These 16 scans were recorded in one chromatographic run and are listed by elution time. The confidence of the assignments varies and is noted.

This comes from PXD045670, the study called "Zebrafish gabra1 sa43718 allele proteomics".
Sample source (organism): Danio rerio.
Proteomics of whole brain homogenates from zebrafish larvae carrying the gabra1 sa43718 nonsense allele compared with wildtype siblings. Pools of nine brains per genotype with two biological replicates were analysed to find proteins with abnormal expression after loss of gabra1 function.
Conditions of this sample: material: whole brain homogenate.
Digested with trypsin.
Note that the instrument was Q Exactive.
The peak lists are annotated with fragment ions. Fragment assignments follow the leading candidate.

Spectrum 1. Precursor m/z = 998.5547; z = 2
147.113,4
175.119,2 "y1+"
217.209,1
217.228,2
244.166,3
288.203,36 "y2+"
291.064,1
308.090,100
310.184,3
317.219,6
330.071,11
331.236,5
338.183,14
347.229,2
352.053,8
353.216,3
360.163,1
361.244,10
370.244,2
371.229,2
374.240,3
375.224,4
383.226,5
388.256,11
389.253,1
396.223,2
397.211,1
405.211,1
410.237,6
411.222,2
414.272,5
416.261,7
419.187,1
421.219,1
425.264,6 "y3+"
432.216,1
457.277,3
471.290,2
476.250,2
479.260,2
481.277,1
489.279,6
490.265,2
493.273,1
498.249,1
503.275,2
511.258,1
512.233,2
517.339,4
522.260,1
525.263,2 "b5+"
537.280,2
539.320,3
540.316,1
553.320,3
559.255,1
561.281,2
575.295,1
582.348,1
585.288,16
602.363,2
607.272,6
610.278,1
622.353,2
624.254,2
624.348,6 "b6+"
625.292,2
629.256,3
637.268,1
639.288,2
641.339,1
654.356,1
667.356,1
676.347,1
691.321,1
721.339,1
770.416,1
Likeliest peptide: VPNDVVKPSAGGSLIHHLR
Probability correct: 0.25
Alternative assignments: anything else, probability 0.75

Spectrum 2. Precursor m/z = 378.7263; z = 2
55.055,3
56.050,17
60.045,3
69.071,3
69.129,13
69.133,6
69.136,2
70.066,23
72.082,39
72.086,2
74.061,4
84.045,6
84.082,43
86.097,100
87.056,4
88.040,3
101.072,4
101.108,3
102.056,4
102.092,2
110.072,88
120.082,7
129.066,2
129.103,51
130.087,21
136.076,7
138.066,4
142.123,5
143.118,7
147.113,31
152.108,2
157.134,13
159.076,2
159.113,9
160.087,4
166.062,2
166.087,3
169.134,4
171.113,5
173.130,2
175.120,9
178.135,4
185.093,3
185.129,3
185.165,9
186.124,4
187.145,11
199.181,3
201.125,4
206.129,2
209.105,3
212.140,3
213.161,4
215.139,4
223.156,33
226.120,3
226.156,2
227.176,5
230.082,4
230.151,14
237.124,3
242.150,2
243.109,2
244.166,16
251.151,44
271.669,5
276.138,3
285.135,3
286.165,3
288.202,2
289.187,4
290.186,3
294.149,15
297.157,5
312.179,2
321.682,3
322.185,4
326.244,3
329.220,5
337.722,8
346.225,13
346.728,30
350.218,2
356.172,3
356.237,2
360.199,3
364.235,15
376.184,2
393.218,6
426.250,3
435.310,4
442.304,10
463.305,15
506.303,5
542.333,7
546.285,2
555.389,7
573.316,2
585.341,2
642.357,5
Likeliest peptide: unassigned

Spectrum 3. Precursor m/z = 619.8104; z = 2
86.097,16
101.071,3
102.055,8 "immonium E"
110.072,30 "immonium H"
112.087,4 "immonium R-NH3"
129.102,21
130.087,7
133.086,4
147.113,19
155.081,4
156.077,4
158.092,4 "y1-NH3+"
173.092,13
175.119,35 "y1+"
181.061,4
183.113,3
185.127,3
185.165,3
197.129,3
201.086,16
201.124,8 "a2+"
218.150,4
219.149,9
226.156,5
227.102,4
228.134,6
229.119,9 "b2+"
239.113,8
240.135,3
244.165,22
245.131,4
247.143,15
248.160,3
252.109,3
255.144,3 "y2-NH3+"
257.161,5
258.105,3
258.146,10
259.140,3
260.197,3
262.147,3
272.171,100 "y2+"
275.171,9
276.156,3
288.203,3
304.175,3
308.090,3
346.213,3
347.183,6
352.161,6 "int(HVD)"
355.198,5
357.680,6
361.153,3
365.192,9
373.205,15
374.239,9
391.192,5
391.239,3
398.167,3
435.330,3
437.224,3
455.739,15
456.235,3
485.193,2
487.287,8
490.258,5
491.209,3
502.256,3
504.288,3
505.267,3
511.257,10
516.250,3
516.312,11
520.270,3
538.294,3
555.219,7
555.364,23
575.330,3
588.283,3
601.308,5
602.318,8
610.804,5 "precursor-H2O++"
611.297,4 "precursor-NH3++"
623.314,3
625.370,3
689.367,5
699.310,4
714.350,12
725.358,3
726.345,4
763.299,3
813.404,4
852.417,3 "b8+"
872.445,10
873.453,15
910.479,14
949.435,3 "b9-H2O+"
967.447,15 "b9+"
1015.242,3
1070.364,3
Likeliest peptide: VEATNTHVDPR
Probability correct: 0.55
Alternative assignments: anything else, probability 0.45

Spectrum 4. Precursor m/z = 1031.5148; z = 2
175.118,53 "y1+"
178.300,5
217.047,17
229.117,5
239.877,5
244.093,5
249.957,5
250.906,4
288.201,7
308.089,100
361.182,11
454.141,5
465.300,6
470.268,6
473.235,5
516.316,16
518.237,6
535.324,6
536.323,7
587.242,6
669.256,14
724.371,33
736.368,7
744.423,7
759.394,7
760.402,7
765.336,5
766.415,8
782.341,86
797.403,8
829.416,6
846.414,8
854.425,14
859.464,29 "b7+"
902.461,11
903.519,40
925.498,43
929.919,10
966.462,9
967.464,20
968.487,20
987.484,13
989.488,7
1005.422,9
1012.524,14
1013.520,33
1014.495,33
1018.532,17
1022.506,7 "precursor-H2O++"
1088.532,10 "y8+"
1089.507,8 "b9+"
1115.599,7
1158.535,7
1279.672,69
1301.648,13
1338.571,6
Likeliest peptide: ELIEFVQDDDRLREER
Probability correct: 0.35
Alternative assignments: anything else, probability 0.65

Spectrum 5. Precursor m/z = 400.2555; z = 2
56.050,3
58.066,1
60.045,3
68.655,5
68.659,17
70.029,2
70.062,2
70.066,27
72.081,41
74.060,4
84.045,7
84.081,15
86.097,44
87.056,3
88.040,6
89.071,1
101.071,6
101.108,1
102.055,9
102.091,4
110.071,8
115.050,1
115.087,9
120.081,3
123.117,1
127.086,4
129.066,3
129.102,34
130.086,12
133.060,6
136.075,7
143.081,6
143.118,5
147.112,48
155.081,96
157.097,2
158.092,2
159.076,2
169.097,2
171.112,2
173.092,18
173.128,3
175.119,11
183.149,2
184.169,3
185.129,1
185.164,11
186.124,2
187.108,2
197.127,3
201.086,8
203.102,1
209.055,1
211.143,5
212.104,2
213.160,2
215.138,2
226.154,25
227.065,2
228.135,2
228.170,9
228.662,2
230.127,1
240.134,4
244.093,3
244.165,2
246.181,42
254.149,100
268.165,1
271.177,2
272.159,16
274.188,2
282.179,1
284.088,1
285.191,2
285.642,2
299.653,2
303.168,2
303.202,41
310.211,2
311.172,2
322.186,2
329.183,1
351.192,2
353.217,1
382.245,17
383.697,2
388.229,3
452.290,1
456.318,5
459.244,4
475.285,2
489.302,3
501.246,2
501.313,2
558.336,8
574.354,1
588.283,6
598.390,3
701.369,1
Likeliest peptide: unknown

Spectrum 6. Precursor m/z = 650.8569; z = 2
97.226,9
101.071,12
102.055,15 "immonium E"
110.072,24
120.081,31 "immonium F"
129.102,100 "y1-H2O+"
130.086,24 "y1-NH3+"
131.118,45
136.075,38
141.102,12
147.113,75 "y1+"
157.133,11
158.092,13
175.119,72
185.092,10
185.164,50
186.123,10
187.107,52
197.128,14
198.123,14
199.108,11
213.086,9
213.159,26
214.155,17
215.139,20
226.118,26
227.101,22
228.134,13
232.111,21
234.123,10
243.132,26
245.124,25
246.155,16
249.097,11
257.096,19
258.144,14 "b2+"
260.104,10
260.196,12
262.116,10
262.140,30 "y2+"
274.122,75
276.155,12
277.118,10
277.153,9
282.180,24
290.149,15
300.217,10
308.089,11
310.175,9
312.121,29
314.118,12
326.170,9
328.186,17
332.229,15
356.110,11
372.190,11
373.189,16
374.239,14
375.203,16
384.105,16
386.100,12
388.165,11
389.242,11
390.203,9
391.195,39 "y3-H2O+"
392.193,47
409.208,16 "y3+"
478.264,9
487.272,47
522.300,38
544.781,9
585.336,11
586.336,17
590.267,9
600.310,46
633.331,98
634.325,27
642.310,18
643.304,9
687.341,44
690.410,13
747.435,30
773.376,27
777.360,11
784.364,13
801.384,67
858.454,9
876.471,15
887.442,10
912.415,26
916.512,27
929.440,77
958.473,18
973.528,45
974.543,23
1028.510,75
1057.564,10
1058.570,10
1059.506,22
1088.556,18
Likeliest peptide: KERAFFLFDK
Probability correct: 0.70
Alternative assignments: anything else, probability 0.30
Likely interfering peptide: LC[+57.0215]VQNSPQEAR (2+), giving 175.119 y1+; 246.155 y2+; 274.122 b2+; 373.189 b3+; 600.310 y5+; 687.341 y6+; 801.384 y7+; 929.440 y8+; 1028.510 y9+

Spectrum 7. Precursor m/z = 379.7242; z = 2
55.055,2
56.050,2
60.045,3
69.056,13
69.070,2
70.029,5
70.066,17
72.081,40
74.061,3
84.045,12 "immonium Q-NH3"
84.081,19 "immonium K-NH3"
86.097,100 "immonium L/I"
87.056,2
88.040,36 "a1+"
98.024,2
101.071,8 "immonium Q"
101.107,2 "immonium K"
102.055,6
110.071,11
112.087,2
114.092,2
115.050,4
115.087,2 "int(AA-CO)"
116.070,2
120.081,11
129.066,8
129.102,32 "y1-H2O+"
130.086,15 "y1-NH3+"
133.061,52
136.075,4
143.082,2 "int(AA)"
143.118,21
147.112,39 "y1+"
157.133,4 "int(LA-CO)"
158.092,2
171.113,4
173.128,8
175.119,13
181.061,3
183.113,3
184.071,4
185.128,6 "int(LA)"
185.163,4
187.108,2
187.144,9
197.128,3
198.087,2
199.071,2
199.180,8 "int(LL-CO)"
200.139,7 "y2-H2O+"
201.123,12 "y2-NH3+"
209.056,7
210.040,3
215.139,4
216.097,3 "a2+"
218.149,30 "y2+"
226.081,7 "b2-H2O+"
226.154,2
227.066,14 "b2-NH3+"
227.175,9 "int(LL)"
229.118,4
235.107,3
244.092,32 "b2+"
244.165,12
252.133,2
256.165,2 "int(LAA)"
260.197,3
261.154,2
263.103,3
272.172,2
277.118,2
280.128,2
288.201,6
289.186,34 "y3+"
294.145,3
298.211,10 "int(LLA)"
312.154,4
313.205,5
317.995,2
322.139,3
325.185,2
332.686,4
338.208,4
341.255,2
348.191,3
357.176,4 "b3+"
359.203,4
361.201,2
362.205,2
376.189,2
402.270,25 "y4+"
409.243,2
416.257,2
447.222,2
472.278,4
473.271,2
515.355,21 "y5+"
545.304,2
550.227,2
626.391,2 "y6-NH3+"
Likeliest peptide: DQLLAAK
Probability correct: 0.70
Alternative assignments: anything else, probability 0.30

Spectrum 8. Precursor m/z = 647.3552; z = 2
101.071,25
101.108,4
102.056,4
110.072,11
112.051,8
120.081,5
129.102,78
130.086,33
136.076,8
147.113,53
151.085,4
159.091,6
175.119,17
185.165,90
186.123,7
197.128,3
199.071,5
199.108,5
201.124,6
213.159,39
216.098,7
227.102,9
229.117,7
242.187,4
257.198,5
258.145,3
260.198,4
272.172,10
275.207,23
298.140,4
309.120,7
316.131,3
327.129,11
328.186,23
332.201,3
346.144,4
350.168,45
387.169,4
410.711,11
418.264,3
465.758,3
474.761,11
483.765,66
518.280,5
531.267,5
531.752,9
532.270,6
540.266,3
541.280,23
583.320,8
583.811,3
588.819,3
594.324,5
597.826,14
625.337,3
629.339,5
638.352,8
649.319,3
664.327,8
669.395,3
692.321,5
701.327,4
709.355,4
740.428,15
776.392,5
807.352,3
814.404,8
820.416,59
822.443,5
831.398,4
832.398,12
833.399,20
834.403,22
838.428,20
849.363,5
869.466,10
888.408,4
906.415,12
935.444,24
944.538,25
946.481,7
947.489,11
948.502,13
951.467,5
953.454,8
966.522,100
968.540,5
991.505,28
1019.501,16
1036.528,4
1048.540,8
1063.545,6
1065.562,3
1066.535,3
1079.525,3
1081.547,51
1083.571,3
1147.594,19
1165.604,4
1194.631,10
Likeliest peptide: none found

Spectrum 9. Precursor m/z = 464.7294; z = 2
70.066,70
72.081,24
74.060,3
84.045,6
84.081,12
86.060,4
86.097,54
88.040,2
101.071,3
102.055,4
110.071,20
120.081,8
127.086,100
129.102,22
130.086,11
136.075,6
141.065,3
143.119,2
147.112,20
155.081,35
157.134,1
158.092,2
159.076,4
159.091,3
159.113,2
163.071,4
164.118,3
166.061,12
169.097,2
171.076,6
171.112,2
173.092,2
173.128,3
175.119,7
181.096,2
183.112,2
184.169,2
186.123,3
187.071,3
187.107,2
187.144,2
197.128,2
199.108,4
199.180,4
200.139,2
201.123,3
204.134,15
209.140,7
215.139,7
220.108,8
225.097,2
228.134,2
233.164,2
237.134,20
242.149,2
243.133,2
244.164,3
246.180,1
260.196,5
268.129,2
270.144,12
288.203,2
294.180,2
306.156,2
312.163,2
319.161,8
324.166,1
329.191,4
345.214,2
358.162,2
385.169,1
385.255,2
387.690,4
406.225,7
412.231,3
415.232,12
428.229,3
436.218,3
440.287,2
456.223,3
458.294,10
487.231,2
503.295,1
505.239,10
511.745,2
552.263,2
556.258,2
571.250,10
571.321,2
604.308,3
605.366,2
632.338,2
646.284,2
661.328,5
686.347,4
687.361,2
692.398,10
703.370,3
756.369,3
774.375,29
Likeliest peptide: no reliable match

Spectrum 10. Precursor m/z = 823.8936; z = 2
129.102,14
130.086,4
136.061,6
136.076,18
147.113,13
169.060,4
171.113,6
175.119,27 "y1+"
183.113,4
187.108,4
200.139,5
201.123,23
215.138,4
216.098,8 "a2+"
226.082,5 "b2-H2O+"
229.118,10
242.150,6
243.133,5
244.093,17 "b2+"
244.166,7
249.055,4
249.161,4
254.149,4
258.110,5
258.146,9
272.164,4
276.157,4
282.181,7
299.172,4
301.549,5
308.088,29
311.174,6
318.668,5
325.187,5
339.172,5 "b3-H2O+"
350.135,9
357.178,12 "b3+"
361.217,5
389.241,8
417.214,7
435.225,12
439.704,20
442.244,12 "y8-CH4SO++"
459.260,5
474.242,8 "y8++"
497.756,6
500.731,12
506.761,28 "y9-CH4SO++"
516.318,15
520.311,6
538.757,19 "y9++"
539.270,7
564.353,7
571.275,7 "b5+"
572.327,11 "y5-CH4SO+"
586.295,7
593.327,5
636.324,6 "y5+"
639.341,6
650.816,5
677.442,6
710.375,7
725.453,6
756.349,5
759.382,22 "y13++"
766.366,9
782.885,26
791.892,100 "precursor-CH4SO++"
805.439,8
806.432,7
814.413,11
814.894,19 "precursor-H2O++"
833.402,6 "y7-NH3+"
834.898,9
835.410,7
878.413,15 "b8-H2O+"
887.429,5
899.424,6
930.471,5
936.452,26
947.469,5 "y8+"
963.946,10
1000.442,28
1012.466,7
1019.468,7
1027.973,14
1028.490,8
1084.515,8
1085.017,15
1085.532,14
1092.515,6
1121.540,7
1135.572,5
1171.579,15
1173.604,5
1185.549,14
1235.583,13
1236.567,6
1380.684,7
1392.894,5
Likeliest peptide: ENIVDEPVDM[+15.9949]SARR
Probability correct: 0.85
Alternative assignments: anything else, probability 0.15

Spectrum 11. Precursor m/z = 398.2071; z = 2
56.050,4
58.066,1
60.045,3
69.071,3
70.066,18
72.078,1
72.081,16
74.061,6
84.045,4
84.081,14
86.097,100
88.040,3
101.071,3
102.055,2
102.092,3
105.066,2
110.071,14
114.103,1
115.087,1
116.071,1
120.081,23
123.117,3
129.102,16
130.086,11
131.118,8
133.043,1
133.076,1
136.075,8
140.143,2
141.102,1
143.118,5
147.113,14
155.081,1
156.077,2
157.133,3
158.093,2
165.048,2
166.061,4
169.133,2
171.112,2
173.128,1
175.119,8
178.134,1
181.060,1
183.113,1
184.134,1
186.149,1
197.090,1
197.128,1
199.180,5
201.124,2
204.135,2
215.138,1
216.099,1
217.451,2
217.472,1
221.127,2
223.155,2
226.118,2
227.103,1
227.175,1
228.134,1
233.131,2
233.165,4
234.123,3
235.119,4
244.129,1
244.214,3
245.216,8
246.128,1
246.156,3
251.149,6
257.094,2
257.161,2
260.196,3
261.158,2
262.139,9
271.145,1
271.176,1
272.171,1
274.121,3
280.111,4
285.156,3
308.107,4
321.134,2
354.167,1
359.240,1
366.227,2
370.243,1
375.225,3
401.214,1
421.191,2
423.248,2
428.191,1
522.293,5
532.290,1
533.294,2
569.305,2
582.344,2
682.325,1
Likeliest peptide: no confident match

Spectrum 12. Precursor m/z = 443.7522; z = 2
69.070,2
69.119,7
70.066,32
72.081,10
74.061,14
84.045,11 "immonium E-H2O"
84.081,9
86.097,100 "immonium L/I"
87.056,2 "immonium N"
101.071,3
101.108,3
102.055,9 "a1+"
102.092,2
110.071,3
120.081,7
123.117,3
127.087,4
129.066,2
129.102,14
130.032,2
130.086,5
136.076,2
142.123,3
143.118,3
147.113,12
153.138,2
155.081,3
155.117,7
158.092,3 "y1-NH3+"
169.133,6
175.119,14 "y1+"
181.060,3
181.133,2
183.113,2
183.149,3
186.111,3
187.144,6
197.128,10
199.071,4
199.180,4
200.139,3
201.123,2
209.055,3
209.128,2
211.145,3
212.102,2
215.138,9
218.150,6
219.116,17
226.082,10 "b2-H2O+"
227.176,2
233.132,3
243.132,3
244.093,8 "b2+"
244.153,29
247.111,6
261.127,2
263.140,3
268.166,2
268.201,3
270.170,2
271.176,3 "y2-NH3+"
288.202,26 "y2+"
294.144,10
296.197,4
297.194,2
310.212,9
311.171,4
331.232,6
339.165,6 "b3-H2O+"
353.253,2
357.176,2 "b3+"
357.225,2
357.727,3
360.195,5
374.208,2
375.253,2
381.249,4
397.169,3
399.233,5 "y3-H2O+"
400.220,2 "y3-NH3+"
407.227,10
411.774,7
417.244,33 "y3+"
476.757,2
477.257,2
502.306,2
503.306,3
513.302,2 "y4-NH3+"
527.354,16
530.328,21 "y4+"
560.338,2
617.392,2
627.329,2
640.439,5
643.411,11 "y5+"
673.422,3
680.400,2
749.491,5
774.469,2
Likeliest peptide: ENLIEIR
Probability correct: 0.40
Alternative assignments: ENLIELR, probability 0.40; QDLIEIR, probability 0.05; anything else, probability 0.15

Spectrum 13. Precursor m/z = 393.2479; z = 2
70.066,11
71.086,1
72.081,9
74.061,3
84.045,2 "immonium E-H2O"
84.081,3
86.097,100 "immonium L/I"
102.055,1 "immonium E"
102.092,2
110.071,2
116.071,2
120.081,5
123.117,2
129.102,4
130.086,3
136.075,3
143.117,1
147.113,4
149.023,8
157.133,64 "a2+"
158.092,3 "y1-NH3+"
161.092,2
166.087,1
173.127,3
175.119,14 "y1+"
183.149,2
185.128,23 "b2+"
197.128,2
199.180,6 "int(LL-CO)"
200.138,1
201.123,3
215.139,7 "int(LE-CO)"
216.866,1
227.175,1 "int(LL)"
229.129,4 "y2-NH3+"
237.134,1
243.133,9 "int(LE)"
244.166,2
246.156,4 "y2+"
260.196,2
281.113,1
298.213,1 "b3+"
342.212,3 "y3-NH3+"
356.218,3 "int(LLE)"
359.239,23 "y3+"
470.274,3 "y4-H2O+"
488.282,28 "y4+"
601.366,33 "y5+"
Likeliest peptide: ALLELAR
Probability correct: 0.70
Alternative assignments: anything else, probability 0.30

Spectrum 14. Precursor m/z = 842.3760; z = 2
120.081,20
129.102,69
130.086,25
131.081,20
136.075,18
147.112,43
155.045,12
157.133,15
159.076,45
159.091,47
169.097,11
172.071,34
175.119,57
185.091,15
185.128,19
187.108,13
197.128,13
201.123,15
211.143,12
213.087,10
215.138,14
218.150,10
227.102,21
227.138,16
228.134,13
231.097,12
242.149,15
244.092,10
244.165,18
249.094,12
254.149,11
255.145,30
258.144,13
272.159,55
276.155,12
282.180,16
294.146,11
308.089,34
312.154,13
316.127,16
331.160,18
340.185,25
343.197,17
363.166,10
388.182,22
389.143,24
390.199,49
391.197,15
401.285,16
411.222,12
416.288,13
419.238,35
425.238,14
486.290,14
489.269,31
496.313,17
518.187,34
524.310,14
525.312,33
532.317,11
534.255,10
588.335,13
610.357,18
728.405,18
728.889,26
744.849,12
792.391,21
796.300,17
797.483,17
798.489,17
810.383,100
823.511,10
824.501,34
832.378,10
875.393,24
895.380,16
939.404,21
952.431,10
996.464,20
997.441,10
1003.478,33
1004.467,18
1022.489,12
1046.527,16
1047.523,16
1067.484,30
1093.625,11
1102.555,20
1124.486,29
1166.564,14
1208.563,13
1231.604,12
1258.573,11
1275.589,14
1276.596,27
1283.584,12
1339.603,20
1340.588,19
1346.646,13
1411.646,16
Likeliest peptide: unknown

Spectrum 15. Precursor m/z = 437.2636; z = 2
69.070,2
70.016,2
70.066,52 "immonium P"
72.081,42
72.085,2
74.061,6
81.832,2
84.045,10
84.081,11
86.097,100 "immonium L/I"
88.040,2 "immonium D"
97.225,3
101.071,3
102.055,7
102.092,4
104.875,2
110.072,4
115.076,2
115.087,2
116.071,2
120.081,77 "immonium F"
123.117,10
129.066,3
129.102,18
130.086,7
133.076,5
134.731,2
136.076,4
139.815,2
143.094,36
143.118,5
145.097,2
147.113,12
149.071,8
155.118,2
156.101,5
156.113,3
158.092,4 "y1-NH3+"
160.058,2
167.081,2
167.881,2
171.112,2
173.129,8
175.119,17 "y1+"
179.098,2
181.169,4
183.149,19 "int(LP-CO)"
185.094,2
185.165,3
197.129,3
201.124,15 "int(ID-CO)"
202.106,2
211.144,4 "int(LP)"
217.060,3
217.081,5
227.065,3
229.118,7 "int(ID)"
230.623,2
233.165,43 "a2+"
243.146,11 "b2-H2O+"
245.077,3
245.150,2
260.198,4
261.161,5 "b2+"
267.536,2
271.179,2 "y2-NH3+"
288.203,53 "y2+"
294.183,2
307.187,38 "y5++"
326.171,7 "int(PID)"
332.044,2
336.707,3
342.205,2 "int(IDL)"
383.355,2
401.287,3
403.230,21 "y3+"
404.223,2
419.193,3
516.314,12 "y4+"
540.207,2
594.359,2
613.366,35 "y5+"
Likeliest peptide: FLPIDLR
Probability correct: 0.20
Alternative assignments: FLPLDIR, probability 0.20; FIPLDIR, probability 0.20; anything else, probability 0.40
I/L variants: identical fragment masses.

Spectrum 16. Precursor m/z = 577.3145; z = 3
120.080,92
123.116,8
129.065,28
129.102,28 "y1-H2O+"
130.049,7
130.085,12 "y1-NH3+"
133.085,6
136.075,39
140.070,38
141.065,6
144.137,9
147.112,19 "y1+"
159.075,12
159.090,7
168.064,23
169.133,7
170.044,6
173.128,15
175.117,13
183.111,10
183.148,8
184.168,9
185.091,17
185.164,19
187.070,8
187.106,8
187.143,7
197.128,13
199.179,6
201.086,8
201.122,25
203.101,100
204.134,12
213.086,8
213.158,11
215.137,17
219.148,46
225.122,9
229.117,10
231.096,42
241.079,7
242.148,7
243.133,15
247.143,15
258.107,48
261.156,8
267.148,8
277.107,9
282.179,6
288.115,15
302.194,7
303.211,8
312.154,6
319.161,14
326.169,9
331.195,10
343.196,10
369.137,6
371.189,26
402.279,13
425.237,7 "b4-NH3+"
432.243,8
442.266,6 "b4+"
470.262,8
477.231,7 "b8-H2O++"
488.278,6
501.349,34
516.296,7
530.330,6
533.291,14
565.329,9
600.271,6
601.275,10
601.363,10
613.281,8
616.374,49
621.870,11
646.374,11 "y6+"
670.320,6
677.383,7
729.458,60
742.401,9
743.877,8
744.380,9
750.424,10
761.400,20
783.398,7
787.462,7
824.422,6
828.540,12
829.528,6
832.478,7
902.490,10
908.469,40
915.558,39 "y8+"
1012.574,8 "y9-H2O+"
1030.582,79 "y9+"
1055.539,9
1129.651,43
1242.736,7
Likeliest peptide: NILTEEDRLAIDSLK
Probability correct: 0.50
Alternative assignments: anything else, probability 0.50